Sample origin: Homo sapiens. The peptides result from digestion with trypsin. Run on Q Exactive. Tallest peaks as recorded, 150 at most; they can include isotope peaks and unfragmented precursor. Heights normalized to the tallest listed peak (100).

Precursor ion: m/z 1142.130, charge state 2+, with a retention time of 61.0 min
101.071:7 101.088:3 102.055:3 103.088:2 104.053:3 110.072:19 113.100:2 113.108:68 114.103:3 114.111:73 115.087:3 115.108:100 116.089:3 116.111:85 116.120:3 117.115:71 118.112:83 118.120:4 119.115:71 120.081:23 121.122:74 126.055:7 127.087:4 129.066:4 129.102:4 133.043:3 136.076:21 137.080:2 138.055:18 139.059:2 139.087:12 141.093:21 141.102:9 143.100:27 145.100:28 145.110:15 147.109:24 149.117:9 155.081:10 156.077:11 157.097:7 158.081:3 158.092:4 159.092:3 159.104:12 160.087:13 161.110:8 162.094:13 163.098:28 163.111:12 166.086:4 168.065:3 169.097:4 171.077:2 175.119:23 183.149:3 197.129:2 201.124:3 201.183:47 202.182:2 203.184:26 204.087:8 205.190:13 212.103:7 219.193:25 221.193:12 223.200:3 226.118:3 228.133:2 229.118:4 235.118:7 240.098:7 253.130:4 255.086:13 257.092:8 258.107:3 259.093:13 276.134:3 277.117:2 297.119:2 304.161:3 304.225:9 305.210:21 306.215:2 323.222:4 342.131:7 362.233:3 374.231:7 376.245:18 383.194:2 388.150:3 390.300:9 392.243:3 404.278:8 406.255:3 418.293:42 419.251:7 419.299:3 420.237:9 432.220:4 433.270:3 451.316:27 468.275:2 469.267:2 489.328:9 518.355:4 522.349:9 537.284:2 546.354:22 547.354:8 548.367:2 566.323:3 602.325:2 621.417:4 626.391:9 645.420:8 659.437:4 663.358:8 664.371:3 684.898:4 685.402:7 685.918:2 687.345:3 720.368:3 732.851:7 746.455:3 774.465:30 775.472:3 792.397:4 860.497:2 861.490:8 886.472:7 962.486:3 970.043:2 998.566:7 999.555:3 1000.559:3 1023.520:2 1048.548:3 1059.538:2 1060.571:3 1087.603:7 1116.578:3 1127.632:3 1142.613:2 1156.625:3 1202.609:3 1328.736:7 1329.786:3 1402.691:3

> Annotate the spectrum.
451.316 y1, 522.349 y2, 621.417 y3, 663.358 y9(2+), 418.293 b1, 546.354 b2, 659.437 b3, 774.465 b4, 861.490 b5, 1087.603 b7, 1202.609 b8, 1402.691 b10, 390.300 a1, 518.355 a2, 101.071 imm(Q), 102.055 imm(E), 305.210 tag ion, 113.108 reporter, 114.103 reporter, 114.111 reporter, 115.108 reporter, 116.111 reporter, 116.120 reporter, 117.115 reporter, 118.112 reporter, 118.120 reporter, 119.115 reporter, 121.122 reporter, 306.215 tag ion 13C, 419.299 b1 13C, 547.354 b2 13C, 775.472 b4 13C

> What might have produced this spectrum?
#1 [iTRAQ8plex]-LQLDSPEDAEFIVAK[iTRAQ8plex] 0.99

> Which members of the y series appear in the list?
y1, y2, y3 and y9.

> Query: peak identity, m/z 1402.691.
m/z 1402.691 represents b10, namely the first 10 residues (LQLDSPEDAE), charge 1+.

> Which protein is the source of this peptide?
26S proteasome non-ATPase regulatory subunit 3 (PSMD3, O43242), residues 426 to 440.

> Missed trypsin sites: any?
The peptide contains none.